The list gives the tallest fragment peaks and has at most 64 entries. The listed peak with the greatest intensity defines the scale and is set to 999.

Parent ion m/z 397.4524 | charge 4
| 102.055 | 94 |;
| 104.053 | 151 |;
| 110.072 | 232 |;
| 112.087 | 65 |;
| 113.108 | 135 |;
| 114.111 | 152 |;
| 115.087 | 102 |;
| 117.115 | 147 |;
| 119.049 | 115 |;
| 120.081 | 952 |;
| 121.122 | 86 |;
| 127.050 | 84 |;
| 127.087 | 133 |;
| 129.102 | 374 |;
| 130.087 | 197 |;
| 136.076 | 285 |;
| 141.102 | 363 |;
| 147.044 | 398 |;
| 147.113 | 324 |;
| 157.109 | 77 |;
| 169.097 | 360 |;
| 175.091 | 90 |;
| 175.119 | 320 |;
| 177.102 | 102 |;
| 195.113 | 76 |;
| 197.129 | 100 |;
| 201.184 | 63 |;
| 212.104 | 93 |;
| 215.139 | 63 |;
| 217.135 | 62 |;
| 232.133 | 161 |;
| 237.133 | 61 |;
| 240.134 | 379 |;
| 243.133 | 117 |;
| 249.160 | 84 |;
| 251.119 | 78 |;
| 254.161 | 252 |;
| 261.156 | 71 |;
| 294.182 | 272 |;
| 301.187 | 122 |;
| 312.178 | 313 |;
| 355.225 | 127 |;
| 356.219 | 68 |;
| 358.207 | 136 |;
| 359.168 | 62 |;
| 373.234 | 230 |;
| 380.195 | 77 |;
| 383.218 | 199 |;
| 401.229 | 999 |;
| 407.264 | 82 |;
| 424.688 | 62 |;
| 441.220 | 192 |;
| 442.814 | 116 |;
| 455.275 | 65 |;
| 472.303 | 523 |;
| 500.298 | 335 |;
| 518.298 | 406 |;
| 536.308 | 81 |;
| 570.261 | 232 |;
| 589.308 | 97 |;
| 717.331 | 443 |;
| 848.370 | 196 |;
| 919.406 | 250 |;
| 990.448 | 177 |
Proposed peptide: RPFVPAAMFEEHR (99%)
Calculated monoisotopic mass: 1585.7824 Da
Precursor error: -1.2 ppm
Share of listed intensity explained: 59%
Protein's organism: Homo sapiens
Residues whose order the peaks leave open: R1-P2
Peak annotations:
ion	m/z
immonium E	102.055
immonium M	104.053
immonium H	110.072
immonium R-NH3	112.087
immonium F	120.081
internal PA-CO	141.102
y1-H2O	157.109
internal PA	169.097
y1	175.119
internal VP	197.129
b2-NH3	237.133
internal PAA	240.134
b2	254.161
y2	312.178
y5++	359.168
a3	373.234
b3-H2O	383.218
b3	401.229
y6++	424.688
y3	441.220
a4	472.303
b4	500.298
y4	570.261
y5	717.331
y6	848.370
y7	919.406
y8	990.448

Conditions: This one is from Homo sapiens. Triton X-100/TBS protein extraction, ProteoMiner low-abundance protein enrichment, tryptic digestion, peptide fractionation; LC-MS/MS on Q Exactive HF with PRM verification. Experimental condition: material: kidney tissue; method: LC-MS/MS, Q Exactive HF. Proteolysis: trypsin. Fragmentation = HCD.